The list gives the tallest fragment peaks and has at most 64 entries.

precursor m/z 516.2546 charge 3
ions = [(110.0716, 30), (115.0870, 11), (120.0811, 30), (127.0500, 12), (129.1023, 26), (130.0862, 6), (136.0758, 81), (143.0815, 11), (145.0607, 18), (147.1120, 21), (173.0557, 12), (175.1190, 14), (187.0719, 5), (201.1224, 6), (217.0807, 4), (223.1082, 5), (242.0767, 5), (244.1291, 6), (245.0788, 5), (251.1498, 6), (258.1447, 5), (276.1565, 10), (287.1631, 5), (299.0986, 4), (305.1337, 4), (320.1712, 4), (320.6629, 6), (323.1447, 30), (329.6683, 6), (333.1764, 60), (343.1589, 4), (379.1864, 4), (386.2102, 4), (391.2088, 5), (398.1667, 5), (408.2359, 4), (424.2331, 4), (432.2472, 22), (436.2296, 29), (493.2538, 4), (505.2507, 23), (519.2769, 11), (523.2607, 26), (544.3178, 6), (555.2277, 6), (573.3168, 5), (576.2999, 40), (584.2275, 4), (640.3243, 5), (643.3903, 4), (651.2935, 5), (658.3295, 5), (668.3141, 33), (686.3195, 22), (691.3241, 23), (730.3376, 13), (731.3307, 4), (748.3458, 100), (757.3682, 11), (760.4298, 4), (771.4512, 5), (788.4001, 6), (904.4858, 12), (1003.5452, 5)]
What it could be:
- ANHLSYLGDGSVGEK (99%)
Calculated mass: 1545.7423 Da; Mass error: -0.2 ppm; Share of listed intensity explained: 77%; Backbone bonds with an ion: 12 of 14; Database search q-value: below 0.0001; Source protein: Bifunctional protein GlmU (glmU, B8GYT1); Residues: 354-368; Precursor neutral mass: 1545.742 Da; Order not shown by the fragments: A1-H3
Peak identities:
147.1120 → y1
276.1565 → y2
333.1764 → y3
432.2472 → y4
519.2769 → y5
576.2999 → y6
691.3241 → y7
748.3458 → y8
323.1447 → b3
436.2296 → b4
523.2607 → b5
686.3195 → b6
129.1023 → y1-H2O
130.0862 → y1-NH3
258.1447 → y2-H2O
730.3376 → y8-H2O
305.1337 → b3-H2O
505.2507 → b5-H2O
668.3141 → b6-H2O
391.2088 → b7-H2O++
408.2359 → a4
658.3295 → a6
127.0500 → GS-H2O internal
145.0607 → GS internal
173.0557 → GD internal
187.0719 → GE internal
201.1224 → LS internal
244.1291 → GSV internal
251.1498 → HL internal
343.1589 → LGDG internal
110.0716 → imm(H)
136.0758 → imm(Y)

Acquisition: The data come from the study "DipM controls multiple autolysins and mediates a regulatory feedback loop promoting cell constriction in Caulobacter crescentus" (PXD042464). Material from Caulobacter vibrioides was analysed. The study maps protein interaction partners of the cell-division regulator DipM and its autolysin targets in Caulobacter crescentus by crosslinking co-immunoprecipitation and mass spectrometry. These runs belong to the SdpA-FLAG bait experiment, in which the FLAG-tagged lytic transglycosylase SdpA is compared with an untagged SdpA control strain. Recorded for this sample: strain: NA1000 derivative; material: cells; extract: anti-FLAG co-immunoprecipitation after formaldehyde crosslinking. The peptides result from digestion with trypsin. Mass spectrometer Q Exactive Plus, fragmentation HCD.